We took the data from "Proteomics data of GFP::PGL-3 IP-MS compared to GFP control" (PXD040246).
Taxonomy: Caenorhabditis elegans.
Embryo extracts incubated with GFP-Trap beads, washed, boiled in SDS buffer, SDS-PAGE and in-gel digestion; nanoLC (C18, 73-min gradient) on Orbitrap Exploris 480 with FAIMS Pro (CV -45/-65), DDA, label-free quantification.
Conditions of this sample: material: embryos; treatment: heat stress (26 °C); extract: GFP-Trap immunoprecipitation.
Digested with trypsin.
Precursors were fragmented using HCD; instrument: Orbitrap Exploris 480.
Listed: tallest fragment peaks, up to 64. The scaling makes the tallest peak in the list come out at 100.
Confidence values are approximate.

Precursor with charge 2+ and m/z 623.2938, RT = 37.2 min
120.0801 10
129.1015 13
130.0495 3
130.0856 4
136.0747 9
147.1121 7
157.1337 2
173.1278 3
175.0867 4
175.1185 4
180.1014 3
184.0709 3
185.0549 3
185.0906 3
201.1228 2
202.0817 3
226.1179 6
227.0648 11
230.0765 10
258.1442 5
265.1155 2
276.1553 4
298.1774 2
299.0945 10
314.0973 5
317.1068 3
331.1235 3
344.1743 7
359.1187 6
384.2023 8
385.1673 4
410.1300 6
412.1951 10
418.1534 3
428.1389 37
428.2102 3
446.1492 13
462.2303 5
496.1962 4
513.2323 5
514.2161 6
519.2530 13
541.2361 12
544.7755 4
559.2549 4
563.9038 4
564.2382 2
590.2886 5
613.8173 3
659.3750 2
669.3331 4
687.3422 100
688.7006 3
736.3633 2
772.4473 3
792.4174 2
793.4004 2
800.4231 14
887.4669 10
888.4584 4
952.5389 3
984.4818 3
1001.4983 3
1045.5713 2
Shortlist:
1. (ac)-SDNSLPAGWEK | 0.99
Precursor error: +4.6 ppm
Matched intensity: 73%
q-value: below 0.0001
Taxon: Caenorhabditis elegans
Order not shown by the fragments: none
What each peak is: {"687.3422": "y6", "428.1389": "b4-H2O", "800.4231": "y7", "129.1015": "y1-H2O", "446.1492": "b4", "519.2530": "y4", "541.2361": "int(PAGWE)", "227.0648": "b2-H2O", "230.0765": "int(DN)", "887.4669": "y8", "299.0945": "int(DNS-H2O)", "412.1951": "int(PAGW)", "147.1121": "y1", "344.1743": "y6++", "359.1187": "b3", "226.1179": "int(PAG)", "590.2886": "y5", "462.2303": "y3", "258.1442": "y2-H2O", "276.1553": "y2", "130.0856": "y1-NH3", "669.3331": "y6-H2O", "202.0817": "int(NS)", "1001.4983": "y9", "984.4818": "y9-NH3", "418.1534": "a4", "317.1068": "int(DNS)", "331.1235": "a3", "173.1278": "int(SL-CO)", "130.0495": "b1", "184.0709": "int(NS-H2O)", "201.1228": "int(SL)"}